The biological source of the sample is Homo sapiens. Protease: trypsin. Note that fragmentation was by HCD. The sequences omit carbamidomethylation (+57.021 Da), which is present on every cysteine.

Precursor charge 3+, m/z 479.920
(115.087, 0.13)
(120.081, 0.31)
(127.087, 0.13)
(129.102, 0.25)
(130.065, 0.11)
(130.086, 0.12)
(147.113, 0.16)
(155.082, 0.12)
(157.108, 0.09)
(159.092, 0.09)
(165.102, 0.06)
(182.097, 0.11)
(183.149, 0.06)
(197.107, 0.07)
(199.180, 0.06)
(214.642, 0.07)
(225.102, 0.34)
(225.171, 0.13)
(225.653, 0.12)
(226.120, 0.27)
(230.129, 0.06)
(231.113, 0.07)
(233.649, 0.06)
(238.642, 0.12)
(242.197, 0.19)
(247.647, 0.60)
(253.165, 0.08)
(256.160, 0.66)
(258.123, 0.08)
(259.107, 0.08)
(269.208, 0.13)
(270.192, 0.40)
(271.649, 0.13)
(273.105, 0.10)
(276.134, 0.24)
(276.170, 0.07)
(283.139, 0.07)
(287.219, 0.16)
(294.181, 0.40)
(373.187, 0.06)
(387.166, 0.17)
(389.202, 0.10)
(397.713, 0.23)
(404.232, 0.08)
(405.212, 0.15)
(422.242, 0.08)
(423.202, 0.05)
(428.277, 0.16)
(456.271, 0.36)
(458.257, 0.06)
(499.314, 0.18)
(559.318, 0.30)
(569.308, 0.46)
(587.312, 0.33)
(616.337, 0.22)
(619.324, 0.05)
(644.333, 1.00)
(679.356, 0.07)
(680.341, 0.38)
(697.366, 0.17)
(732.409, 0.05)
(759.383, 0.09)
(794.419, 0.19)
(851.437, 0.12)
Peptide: RLWMGPQFQFK
Posterior probability: 0.99
Chemical formula: C69H100N18O14S
Monoisotopic mass: 1436.7387 Da
Bonds covered: 9 of 10
Protein: BCAS3 microtubule associated cell migration factor (BCAS3, Q9H6U6)
Species: Homo sapiens
Fragment ions: 147.11 y1, 294.18 y2, 422.24 y3, 569.31 y4, 697.37 y5, 794.42 y6, 397.71 y6^2, 851.44 y7, 270.19 b2, 456.27 b3, 587.31 b4, 644.33 b5, 129.10 y1-H2O, 130.09 y1-NH3, 276.17 y2-H2O, 404.23 y3-H2O, 405.21 y3-NH3, 680.34 y5-NH3, 389.20 y6-NH3^2, 253.17 b2-NH3, 127.09 b2-NH3^2, 242.20 a2, 428.28 a3, 559.32 a4, 616.34 a5, 155.08 internal-GP, 226.12 internal-PQ, 276.13 internal-QF, 283.14 internal-GPQ, 373.19 internal-PQF, 423.20 internal-FQF, 120.08 immonium F, 159.09 immonium W